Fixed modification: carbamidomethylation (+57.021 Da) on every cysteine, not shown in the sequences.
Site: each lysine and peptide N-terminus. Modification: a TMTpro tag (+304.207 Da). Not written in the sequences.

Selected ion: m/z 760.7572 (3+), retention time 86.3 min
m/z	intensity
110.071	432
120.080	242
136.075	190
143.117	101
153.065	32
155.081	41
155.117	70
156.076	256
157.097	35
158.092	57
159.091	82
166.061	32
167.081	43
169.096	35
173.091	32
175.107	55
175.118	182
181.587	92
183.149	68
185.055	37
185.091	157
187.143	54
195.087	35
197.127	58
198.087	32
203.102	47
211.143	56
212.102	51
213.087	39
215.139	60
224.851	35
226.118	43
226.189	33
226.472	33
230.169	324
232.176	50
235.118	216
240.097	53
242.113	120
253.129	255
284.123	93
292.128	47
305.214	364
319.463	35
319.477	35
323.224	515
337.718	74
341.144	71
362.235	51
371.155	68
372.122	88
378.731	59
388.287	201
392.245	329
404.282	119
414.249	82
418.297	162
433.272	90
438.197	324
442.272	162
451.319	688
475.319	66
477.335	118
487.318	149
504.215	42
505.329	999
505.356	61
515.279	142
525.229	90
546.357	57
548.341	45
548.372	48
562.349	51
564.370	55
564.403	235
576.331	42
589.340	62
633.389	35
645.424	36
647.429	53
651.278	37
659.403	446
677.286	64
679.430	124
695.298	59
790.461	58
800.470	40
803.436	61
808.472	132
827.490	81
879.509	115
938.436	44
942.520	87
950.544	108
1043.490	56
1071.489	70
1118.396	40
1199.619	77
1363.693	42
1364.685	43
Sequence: SIPGPADSSTLAAEDLK (confidence 0.99)
Elemental formula: C87[13C]14H168N20[15N]4O34 | Calculated mass: 2279.2506 Da | Share of listed intensity explained: 41% | Bond coverage: 11 of 16 | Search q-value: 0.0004 | Protein: E3 ubiquitin-protein ligase TTC3 (Ttc3, O88196) | Position in protein: 1228-1244 | Protein's organism: Mus musculus | Precursor neutral mass: 2279.250 Da | Residues whose order the peaks leave open: P3-G4, P5-A6, S8-L11
Marked peaks: b2 at 505.329; y1 at 451.319; b4 at 659.403; intact tag at 305.214; b1 at 392.245; int PGPAD at 438.197; y2 at 564.403; b2-H2O at 487.318; y4 at 808.472; y3 at 679.430; a2 at 477.335; y5 at 879.509; y6 at 950.544; int PAD at 284.123; int PGPADS at 525.229; b7 at 942.520; b6 at 827.490; b10-H2O at 1199.619; int GPAD at 341.144; int PADS at 371.155; y4-H2O at 790.461; int GPA at 226.118

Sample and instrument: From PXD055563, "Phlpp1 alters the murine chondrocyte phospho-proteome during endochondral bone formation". Sample: Mus musculus. The digest was prepared with trypsin. Measured on Orbitrap Fusion Lumos.